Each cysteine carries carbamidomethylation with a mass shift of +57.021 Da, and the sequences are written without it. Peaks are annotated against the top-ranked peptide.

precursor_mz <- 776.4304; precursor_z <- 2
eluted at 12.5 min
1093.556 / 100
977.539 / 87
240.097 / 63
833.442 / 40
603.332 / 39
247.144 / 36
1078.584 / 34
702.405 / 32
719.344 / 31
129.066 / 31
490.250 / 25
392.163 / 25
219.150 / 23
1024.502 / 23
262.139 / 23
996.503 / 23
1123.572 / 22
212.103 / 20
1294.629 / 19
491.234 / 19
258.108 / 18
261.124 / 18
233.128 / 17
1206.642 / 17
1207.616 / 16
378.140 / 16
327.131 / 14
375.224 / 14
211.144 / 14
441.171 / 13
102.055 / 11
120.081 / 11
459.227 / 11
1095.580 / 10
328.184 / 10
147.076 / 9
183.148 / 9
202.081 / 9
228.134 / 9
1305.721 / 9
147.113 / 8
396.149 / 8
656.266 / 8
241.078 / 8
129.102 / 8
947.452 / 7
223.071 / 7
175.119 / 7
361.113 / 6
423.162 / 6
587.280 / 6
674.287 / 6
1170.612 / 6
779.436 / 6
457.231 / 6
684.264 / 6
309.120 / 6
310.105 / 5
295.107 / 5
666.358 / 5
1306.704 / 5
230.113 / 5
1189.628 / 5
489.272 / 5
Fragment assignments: 120.081 imm F | 175.119 y1+ | 219.150 a2+ | 247.144 b2+ | 489.272 y8++ | 666.358 y5+ | 779.436 y6+ | 977.539 y8+ | 1078.584 y9+ | 1189.628 y10-NH3+ | 1206.642 y10+ | 1305.721 y11+
Plausible peptides: {"VFVQTPTINYTLR": 0.99}
Modified residues: none
Molecular formula: C72H114N18O20
Precursor mass error: +0.4 ppm
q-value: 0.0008
Likely also present: EQSNPYMVLDIDK, charge 2, m/z 776.37; its peaks: 147.113 y1+ | 258.108 b2+ | 262.139 y2+ | 375.224 y3+ | 490.250 y4+ | 603.332 y5+ | 702.405 y6+ | 833.442 y7+ | 996.503 y8+ | 1093.556 y9+ | 1294.629 y11+

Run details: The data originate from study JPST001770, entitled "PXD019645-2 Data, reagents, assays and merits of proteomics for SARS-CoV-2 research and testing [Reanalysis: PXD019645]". Protease used: trypsin. These spectra were measured on Orbitrap Fusion Lumos.